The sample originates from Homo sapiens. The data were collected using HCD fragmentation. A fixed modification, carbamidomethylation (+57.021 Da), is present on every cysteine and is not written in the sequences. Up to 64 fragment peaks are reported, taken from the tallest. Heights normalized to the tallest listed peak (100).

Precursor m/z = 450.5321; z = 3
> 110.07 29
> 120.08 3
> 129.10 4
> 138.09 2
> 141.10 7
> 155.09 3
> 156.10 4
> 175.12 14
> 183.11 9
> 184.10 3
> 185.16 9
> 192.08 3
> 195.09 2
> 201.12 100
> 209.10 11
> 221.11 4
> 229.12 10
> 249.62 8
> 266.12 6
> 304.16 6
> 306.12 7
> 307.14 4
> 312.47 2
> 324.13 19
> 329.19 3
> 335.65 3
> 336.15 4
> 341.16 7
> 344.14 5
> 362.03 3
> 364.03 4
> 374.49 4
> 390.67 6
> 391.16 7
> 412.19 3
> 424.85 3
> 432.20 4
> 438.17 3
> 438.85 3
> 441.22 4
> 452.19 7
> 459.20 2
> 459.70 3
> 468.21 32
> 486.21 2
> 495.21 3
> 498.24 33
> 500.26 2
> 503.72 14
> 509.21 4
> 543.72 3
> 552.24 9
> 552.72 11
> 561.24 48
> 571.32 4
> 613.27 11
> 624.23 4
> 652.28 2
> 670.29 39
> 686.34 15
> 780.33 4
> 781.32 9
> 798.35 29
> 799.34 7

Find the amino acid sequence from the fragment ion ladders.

Precursor at m/z 450.5321 and 3+, hence neutral mass 1348.574 Da.

Start at 19.018 (water plus a proton) and follow the y series from the C-terminus:
y1 175.12: +156.10 = R
y2 304.16: +129.04 = E
y3 441.22: +137.06 = H
y4 498.24: +57.02 = G
y5 613.27: +115.03 = a gap consistent with D
y6 670.29: +57.02 = G
y7 798.35: +128.06 = Q
Taking the last y ion from MH+ leaves 551.23 = residues not identified by this step

The b series goes from the N-terminus, and its starting value is a proton (1.007):
b2 229.12: +228.11 = a gap that could be D + L/I, or E + V, or M + P
b3 344.14: +115.02 = D
b5 552.24: +208.10 = a gap that could be A + H

These singly charged ions give only part of the sequence: [228.11]D[208.10]QG[115.03]GHER.

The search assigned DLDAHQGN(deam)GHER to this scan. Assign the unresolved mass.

DL accounts for the 228.11 gap (calc. 228.111).
AH accounts for the 208.10 gap (calc. 208.096).
N(deam) accounts for the 115.03 gap (calc. 115.027).
The whole peptide comes to 1348.576 Da, against 1348.574 measured.

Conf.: 99%
Fragment assignments:
201.12,a2
561.24,y10++
670.29,y6
498.24,y4
468.21,y8++
110.07,imm H
798.35,y7
324.13,internal DAH
503.72,y9++
175.12,y1
613.27,y5
552.72,y10-NH3++
209.10,internal AH
229.12,b2
552.24,b5
781.32,y7-NH3
249.62,y4++
391.16,y7-NH3++
452.19,internal DAHQ
266.12,internal HQ
304.16,y2
390.67,y7-H2O++
344.14,b3
221.11,y3++
780.33,y7-H2O
374.49,y10+++
336.15,y9+++
307.14,y5++
441.22,y3
335.65,y6++
495.21,y9-NH3++
459.70,y8-NH3++
438.17,internal HQGN(deam)
412.19,y11+++
195.09,internal GH
652.28,y6-H2O
459.20,y8-H2O++